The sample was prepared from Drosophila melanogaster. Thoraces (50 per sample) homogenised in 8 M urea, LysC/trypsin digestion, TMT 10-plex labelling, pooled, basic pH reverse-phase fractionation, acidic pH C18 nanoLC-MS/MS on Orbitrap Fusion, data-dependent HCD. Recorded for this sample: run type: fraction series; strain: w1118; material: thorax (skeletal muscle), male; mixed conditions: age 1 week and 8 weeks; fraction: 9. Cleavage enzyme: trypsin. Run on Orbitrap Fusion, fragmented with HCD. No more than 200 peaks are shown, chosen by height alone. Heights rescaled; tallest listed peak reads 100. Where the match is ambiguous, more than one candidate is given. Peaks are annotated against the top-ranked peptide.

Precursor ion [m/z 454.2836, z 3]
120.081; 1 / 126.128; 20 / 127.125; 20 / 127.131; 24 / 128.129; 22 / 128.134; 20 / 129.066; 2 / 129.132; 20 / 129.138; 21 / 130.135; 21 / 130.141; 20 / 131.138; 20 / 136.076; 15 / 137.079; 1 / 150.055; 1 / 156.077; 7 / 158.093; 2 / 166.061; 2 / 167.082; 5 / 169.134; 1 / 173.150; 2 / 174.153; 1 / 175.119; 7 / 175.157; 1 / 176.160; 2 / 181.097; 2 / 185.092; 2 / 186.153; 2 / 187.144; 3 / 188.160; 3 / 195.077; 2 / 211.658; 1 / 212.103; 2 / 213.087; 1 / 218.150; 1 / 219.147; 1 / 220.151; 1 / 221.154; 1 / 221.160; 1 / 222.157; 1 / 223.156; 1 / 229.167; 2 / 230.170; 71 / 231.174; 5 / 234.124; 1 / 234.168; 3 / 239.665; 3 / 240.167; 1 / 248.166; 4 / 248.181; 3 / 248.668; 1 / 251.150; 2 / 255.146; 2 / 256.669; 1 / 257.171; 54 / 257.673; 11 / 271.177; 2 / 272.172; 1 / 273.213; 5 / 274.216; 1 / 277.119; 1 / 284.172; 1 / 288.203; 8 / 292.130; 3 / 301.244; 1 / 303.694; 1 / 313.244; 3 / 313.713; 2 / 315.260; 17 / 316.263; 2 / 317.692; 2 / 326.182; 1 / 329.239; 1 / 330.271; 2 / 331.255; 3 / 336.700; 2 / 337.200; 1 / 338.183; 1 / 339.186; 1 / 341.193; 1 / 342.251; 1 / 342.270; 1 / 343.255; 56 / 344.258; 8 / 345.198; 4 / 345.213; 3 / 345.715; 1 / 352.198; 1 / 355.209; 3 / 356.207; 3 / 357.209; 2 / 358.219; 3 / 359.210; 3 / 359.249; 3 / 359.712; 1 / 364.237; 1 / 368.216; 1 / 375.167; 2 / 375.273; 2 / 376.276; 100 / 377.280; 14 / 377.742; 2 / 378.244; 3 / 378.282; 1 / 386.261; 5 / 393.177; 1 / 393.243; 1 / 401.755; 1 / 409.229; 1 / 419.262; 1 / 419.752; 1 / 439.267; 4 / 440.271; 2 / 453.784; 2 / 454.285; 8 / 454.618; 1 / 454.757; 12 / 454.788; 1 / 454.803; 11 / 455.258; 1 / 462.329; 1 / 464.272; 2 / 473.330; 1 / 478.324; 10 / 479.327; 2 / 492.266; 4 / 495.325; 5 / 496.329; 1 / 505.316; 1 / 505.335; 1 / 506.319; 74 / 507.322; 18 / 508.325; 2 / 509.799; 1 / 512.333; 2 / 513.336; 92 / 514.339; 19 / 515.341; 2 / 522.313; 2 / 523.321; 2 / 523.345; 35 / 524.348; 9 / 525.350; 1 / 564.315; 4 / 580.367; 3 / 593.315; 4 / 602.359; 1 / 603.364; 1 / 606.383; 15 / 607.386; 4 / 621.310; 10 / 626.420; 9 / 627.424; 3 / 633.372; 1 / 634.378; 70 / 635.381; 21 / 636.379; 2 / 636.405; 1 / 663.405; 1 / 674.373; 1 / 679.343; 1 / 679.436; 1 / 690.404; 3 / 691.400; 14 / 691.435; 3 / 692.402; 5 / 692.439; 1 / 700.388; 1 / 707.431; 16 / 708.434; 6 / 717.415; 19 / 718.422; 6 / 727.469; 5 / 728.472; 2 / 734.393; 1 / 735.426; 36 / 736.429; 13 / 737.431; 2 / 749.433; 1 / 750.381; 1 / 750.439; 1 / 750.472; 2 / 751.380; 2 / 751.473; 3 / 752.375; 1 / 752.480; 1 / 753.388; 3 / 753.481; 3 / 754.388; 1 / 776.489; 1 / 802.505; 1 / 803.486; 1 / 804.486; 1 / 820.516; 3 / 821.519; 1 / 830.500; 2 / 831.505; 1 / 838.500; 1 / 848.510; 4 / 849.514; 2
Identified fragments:
mz,ion
126.128,tag reporter
127.125,tag reporter
127.131,tag reporter
128.129,tag reporter
128.134,tag reporter
129.132,tag reporter
129.138,tag reporter
130.135,tag reporter
130.141,tag reporter
131.138,tag reporter
136.076,Y immonium
137.079,Y immonium M+1
223.156,internal IH-CO
230.170,whole tag
231.174,whole tag M+1
251.150,internal IH
257.171,y_2++
257.673,y_2++ M+1
292.130,internal YQ
313.713,y_3++
315.260,a_1
316.263,a_1 M+1
343.255,b_1
344.258,b_1 M+1
352.198,internal TIH
359.249,y_1-NH3
364.237,y_4++
375.167,internal YQT-H2O
376.276,y_1
377.280,y_1 M+1
378.282,y_1 M+2
393.177,internal YQT
419.262,y_5-H2O++
419.752,y_5-NH3++
454.285,parent+++
454.618,parent+++ M+1
478.324,a_2
479.327,a_2 M+1
495.325,y_2-H2O
496.329,y_2-H2O M+1
506.319,b_2
507.322,b_2 M+1
508.325,b_2 M+2
509.799,y_6++
513.336,y_2
514.339,y_2 M+1
515.341,y_2 M+2
606.383,a_3
607.386,a_3 M+1
626.420,y_3
627.424,y_3 M+1
634.378,b_3
635.381,b_3 M+1
636.379,b_3 M+2
707.431,a_4
708.434,a_4 M+1
717.415,b_4-H2O
718.422,b_4-H2O M+1
727.469,y_4
728.472,y_4 M+1
735.426,b_4
736.429,b_4 M+1
737.431,b_4 M+2
820.516,a_5
821.519,a_5 M+1
830.500,b_5-H2O
831.505,b_5-H2O M+1
838.500,y_5-NH3
848.510,b_5
849.514,b_5 M+1
Best hit: [TMT6plex]-LYQTIHK[TMT6plex] (prob. 0.99)
PTMs: a TMT 6/10/11-plex tag on the N-terminus and a TMT 6/10/11-plex tag on K7
Elemental formula: C58[13C]8H107N13[15N]2O15
Mass error: +0.7 ppm
Cleavages seen: 6 of 6
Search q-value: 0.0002
Precursor neutral mass: 1359.829 Da
Residues whose order the peaks leave open: none